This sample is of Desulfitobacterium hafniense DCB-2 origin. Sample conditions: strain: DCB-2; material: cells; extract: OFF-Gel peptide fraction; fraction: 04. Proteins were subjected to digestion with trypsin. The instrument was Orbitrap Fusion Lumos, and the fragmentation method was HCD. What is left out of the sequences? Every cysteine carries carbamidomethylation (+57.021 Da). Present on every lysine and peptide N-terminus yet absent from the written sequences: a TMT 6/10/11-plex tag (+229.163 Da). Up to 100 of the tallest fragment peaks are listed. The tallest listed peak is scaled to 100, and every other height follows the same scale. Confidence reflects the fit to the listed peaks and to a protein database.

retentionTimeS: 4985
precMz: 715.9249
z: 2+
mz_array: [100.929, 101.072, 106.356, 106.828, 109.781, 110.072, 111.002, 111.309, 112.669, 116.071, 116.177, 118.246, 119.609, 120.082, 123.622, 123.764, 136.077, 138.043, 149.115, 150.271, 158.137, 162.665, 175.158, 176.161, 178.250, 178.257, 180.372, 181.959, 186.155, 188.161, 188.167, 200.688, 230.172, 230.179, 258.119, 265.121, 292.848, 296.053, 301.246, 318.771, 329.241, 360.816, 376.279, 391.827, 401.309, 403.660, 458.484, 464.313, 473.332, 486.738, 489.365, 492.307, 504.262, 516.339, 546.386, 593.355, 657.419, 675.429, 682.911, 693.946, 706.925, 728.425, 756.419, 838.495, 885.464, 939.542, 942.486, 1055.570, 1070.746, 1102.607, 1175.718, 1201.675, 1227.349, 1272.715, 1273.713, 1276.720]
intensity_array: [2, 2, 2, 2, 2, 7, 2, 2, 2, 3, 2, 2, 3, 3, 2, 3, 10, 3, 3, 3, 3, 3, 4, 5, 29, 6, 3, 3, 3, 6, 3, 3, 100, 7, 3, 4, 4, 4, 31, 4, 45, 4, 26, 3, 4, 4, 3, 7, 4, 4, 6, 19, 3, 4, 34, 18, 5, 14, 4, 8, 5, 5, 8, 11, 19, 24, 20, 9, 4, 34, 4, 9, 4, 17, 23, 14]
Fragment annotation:
136.08	immonium Y
230.17	intact tag
265.12	internal YT
301.25	a1
329.24	b1
376.28	y1
464.31	a2
489.37	y2
492.31	b2
546.39	y3
593.36	b3
657.42	y4-H2O
675.43	y4
706.93	prec-H2O^2+
728.43	a4
756.42	b4
838.50	y5
885.46	b5
939.54	y6
942.49	b6
1055.57	b7
1102.61	y7
Ranked matches:
1. VYTYEGLK - confident, 99%
Calculated mass: 1429.8223 Da; Precursor mass error: +9.1 ppm; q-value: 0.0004; From protein: Large ribosomal subunit assembly factor BipA (bipA, B8FWE0); Position in protein: 255-262; Organism: Desulfitobacterium hafniense; Observed mass: 1429.835 Da; Order taken from the database: none